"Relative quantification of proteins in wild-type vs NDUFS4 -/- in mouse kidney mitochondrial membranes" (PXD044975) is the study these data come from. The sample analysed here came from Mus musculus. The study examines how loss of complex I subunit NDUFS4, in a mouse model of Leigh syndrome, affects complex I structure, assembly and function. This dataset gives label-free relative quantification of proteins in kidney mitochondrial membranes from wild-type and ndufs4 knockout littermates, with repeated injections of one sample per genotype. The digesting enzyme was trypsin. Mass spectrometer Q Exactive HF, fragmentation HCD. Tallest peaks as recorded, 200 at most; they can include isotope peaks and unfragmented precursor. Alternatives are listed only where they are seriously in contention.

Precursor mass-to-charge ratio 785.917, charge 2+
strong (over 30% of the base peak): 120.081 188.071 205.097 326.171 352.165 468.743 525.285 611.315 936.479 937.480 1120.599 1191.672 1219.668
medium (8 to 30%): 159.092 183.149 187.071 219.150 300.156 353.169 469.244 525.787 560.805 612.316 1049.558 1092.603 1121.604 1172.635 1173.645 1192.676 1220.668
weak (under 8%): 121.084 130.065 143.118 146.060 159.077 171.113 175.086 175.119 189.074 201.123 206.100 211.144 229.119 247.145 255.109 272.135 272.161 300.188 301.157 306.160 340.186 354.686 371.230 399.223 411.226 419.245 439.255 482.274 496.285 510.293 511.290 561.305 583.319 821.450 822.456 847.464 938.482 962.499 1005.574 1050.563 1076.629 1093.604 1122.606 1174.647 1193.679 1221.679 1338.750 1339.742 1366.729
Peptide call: DRPIEPLDLAVFW
Chance of being right: 0.99
Modifications: none
Formula: C75H111N17O20
Bond coverage: 10 of 12
Precursor neutral mass: 1569.819 Da
Cleavage: one end was not made by the enzyme
Order not fixed by the main ion series: D1-R2, P3-I4
Labelled peaks: Imm-F at 120.081, Imm-F M+1 at 121.084, internal-AV-28 at 143.118, Imm-W at 159.092, internal-AV at 171.113, internal-PI-28 at 183.149, internal-LD-28 at 201.123, y1 at 205.097, y1 M+1 at 206.100, internal-PI at 211.144, internal-VF-28 at 219.150, internal-LD at 229.119, internal-VF at 247.145, b2-17 at 255.109, b2 at 272.135, internal-DLA at 300.156, internal-DLA M+1 at 301.157, internal-PLD at 326.171, internal-PIE at 340.186, y2 at 352.165, y2 M+1 at 353.169, b6^2+ at 354.686, internal-DLAV at 399.223, b7^2+ at 411.226, internal-PLDL at 439.255, b8^2+ at 468.743, b8^2+ M+1 at 469.244, b4 at 482.274, internal-RPIE at 496.285, internal-PLDLA at 510.293, b9^2+ at 525.285, b9^2+ M+1 at 525.787, b10^2+ at 560.805, b10^2+ M+1 at 561.305, a5 at 583.319, b5 at 611.315, b5 M+1 at 612.316, b7 at 821.450, b7 M+1 at 822.456, b8 at 936.479, b8 M+1 at 937.480, b8 M+2 at 938.482, b9 at 1049.558, b9 M+1 at 1050.563, a10 at 1092.603, a10 M+1 at 1093.604, b10 at 1120.599, b10 M+1 at 1121.604, b10 M+2 at 1122.606, a11 at 1191.672, a11 M+1 at 1192.676, a11 M+2 at 1193.679, b11 at 1219.668, b11 M+1 at 1220.668, b11 M+2 at 1221.679, b12 at 1366.729